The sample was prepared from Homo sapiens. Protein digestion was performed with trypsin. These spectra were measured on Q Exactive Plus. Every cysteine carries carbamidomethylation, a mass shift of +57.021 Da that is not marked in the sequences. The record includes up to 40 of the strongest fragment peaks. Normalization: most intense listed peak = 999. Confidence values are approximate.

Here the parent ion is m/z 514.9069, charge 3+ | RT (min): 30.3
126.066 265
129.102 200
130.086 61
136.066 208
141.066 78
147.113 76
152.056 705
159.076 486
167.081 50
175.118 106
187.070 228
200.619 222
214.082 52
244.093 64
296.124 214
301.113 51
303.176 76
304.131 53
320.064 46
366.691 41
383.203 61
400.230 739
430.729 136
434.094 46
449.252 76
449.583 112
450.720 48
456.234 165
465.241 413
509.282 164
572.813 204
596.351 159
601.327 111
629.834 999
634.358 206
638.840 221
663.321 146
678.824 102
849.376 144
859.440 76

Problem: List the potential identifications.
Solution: DAGGPRPES[Phospho]PVPAGR
Estimated probability: 0.99

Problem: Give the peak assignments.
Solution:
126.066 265 ?
129.102 200 ?
130.086 61 ?
136.066 208 ?
141.066 78 ?
147.113 76 ?
152.056 705 ?
159.076 486 a2
167.081 50 ?
175.118 106 y1
187.070 228 b2
200.619 222 y4²⁺
214.082 52 ?
244.093 64 b3
296.124 214 ?
301.113 51 b4
303.176 76 y3
304.131 53 ?
320.064 46 ?
366.691 41 ?
383.203 61 y4-NH3
400.230 739 y4
430.729 136 ?
434.094 46 ?
449.252 76 ?
449.583 112 ?
450.720 48 ?
456.234 165 ?
465.241 413 ?
509.282 164 ?
572.813 204 y11-H3PO4²⁺
596.351 159 y6
601.327 111 y12-H3PO4²⁺
629.834 999 y13-H3PO4²⁺
634.358 206 ?
638.840 221 ?
663.321 146 ?
678.824 102 y13²⁺
849.376 144 b9-H3PO4
859.440 76 ?

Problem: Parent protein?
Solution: Phosphatidylserine synthase 2 (PTDSS2, Q9BVG9), residues 8 to 22.

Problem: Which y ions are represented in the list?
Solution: y1, y3, y4, y6 and y13.